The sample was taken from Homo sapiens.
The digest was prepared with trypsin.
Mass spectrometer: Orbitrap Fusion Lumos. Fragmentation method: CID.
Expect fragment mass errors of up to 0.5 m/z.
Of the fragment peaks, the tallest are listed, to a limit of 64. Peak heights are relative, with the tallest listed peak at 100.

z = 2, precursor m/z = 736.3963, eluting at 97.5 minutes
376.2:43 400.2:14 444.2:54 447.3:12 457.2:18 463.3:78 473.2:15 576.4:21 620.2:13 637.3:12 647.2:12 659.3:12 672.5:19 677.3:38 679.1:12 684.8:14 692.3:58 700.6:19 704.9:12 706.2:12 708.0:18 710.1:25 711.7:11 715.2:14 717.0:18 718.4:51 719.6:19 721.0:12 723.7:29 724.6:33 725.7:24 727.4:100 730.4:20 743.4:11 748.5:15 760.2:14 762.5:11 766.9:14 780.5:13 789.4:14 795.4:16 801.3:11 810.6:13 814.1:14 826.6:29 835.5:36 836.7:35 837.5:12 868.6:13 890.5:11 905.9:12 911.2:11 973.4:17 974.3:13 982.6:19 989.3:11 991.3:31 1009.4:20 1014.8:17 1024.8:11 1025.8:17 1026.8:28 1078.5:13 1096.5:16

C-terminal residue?
K (lysine).

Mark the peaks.
376.2,y1
463.3,y2
576.4,y3
677.3,y4
748.5,y5
835.5,y6
982.6,y7
672.5,y10^2
637.3,b5
795.4,b7
1009.4,b9
1096.5,b10
730.4,y5-18
473.2,b4-17
620.2,b5-17
1078.5,b10-18
727.4,precursor-18^2

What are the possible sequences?
#1 QVMMFSATLSK(+229.16), firm

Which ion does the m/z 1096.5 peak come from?
The signal at m/z 1096.5 is annotated b10: the first 10 residues (QVMMFSATLS), charge 1+.

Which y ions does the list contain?
y1, y2, y3, y4, y5, y6, y7 and y10.